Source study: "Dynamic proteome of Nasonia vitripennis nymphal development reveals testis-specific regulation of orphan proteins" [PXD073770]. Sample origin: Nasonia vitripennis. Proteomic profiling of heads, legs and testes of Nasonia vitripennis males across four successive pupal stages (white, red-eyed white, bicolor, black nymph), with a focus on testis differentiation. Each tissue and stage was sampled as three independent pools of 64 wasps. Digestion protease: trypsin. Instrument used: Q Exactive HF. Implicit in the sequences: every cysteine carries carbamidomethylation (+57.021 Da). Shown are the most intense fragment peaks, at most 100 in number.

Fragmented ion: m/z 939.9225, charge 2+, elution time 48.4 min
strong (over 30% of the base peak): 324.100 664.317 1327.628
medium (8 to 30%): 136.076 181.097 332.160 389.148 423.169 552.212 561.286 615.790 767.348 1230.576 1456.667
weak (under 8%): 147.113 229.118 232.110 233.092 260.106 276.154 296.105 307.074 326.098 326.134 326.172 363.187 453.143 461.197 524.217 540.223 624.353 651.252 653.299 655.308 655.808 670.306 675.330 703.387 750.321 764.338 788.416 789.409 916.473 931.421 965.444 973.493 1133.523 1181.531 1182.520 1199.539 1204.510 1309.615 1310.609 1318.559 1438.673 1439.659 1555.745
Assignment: YCVEPPCGQLNPTSEK [firm, 99%]
Molecular formula: C79H123N21O28S2
Theoretical neutral mass: 1877.8288 Da
Precursor mass error: +0.9 ppm
Peak assignments: 147.113 (y1 +K), 276.154 (y2 +E), 363.187 (y3 +S), 561.286 (y5 +PT), 675.330 (y6 +N), 788.416 (y7 +L), 916.473 (y8 +Q), 973.493 (y9 +G), 1133.523 (y10 +C), 1230.576 (y11 +P), 615.790 (y11^2), 1327.628 (y12 +P), 664.317 (y12^2), 1456.667 (y13 +E), 1555.745 (y14 +V), 324.100 (b2 +YC), 423.169 (b3 +V), 552.212 (b4 +E), 1204.510 (b10), 1318.559 (b11 +N), 1309.615 (y12-H2O), 1310.609 (y12-NH3), 655.308 (y12-H2O^2), 655.808 (y12-NH3^2), 296.105 (a2), 524.217 (a4), 229.118 (VE internal), 232.110 (CV-CO internal), 260.106 (CV internal), 326.172 (VEP internal), 389.148 (CVE internal), 540.223 (PPCGQ internal), 136.076 (imm Y)